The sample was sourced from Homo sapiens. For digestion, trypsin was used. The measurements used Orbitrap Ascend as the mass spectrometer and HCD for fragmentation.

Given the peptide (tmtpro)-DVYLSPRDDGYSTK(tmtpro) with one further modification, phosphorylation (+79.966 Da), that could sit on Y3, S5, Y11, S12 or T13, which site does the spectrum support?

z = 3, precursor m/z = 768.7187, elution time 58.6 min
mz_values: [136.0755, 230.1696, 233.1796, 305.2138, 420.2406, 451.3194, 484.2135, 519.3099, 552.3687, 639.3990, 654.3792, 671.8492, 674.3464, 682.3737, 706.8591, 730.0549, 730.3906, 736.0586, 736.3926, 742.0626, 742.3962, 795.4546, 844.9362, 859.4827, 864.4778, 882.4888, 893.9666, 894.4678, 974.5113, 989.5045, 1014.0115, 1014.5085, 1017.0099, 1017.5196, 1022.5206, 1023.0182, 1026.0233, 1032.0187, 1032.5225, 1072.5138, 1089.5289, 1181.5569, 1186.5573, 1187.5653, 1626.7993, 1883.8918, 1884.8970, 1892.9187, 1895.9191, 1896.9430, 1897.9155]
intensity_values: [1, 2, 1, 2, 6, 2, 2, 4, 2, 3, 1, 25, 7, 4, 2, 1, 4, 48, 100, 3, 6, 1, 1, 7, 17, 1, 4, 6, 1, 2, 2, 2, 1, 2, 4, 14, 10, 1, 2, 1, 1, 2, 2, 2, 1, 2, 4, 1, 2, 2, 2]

There is a fit between b3 at 682.3737 and b4 at 795.4546 and S5, and none between b3 at 682.3737 and b4 at 795.4546 and Y3. The evidence from y9^2 at 671.8492, y5 at 859.4827 and y6 at 974.5113 fits S5 and not Y11. Fits S5, not S12: y3 at 639.3990, y9^2 at 671.8492 and y5 at 859.4827. It is on S5, making the peptide (tmtpro)-DVYLS(ph)PRDDGYSTK(tmtpro).

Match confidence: high, 99%
Fragment matches: 451.3194 (y1), 552.3687 (y2), 639.3990 (y3), 859.4827 (y5), 974.5113 (y6), 1089.5289 (y7), 671.8492 (y9^2), 1884.8970 (y13), 420.2406 (b1), 519.3099 (b2), 682.3737 (b3), 795.4546 (b4), 1072.5138 (y7-NH3), 893.9666 (y13-H3PO4^2), 864.4778 (b5-H3PO4), 674.3464 (b9-H3PO4^2), 654.3792 (a3), 736.0586 (parent-H3PO4^3), 484.2135 (PRDD internal), 136.0755 (imm Y), 305.2138 (tag ion), 736.3926 (parent-H3PO4^3 M+1), 894.4678 (y13-H3PO4^2 M+1)